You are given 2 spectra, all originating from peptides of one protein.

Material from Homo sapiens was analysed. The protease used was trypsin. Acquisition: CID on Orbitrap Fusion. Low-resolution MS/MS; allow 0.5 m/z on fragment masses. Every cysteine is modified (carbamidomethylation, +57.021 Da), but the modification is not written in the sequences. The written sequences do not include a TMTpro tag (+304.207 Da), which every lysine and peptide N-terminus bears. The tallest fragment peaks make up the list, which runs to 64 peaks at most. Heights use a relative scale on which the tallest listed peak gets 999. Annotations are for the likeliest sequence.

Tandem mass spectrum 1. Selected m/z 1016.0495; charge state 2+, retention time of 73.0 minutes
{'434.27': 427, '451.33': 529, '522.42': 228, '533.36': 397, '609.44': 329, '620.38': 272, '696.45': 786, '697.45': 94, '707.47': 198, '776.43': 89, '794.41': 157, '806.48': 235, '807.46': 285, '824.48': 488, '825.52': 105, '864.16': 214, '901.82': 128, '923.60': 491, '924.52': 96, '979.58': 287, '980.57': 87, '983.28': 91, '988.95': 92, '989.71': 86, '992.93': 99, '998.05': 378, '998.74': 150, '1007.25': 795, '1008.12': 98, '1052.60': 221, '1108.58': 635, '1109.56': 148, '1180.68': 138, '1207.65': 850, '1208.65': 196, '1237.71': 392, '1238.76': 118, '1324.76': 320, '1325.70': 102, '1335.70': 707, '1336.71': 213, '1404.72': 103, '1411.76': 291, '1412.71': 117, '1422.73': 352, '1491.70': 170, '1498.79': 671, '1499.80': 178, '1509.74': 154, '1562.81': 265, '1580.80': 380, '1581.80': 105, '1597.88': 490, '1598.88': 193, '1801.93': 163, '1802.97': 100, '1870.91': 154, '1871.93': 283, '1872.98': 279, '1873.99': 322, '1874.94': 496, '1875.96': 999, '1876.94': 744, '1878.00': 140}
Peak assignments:
  451.33 y1 +K
  522.42 y2 +A
  609.44 y3 +S
  696.45 y4 +S
  824.48 y5 +Q
  923.60 y6 +V
  1052.60 y7 +E
  1180.68 y8 +Q
  1237.71 y9 +G
  1324.76 y10 +S
  1411.76 y11 +S
  1498.79 y12 +S
  1597.88 y13 +V
  434.27 b1 +E
  533.36 b2 +V
  620.38 b3 +S
  707.47 b4 +S
  794.41 b5 +S
  979.58 b7 +GQ
  1108.58 b8 +E
  1207.65 b9 +V
  1335.70 b10 +Q
  1422.73 b11 +S
  1509.74 b12 +S
  1580.80 b13 +A
  806.48 y5-H2O
  807.46 y5-NH3
  776.43 b5-H2O
  1404.72 b11-H2O
  1491.70 b12-H2O
  1562.81 b13-H2O
  1007.25 precursor-H2O++
  697.45 y4 M+1
  825.52 y5 M+1
  924.52 y6 M+1
  980.57 b7 M+1
  1109.56 b8 M+1
  1208.65 b9 M+1
  1238.76 y9 M+1
  1325.70 y10 M+1
  1336.71 b10 M+1
  1412.71 y11 M+1
  1499.80 y12 M+1
  1581.80 b13 M+1
  1598.88 y13 M+1
ID: EVSSSGQEVQSSAK
Match probability: 0.99

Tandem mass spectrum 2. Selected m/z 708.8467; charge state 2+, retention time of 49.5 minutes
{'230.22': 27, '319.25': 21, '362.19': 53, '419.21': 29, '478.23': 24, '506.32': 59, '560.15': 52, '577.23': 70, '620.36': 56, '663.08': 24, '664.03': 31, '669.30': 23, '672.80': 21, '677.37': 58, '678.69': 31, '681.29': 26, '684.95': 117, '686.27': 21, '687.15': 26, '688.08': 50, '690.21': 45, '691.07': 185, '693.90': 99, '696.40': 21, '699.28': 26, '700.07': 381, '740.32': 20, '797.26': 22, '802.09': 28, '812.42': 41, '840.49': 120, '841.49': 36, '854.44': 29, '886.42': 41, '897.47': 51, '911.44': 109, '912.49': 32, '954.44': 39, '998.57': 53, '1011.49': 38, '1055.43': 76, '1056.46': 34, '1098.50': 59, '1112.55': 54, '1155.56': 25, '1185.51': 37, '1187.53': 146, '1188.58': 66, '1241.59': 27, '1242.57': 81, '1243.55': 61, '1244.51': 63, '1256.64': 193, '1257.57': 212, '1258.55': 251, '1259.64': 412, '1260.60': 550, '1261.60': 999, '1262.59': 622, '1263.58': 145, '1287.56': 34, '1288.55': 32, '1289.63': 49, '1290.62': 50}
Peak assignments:
  319.25 y3 +GSR
  577.23 y7
  740.32 y8 +Y
  854.44 y10 +GG
  911.44 y11 +G
  998.57 y12 +S
  1055.43 y13 +G
  362.19 b1 +G
  419.21 b2 +G
  506.32 b3 +S
  620.36 b5 +GG
  677.37 b6 +G
  840.49 b7 +Y
  897.47 b8 +G
  954.44 b9 +G
  1011.49 b10 +G
  1098.50 b11 +S
  1155.56 b12 +G
  1242.57 b13 +S
  478.23 a3
  812.42 a7
  700.07 precursor-H2O++
  841.49 b7 M+1
  912.49 y11 M+1
  1056.46 y13 M+1
  1243.55 b13 M+1
ID: GGSGGGYGGGSGSR
Match probability: 0.99

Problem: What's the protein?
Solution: Keratin, type I cytoskeletal 9 (KRT9, P35527).

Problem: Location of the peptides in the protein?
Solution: EVSSSGQEVQSSAK (355-368), GGSGGGYGGGSGSR (500-513).

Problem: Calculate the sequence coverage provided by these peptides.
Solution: The covered part amounts to 28 of 623 residues (4%).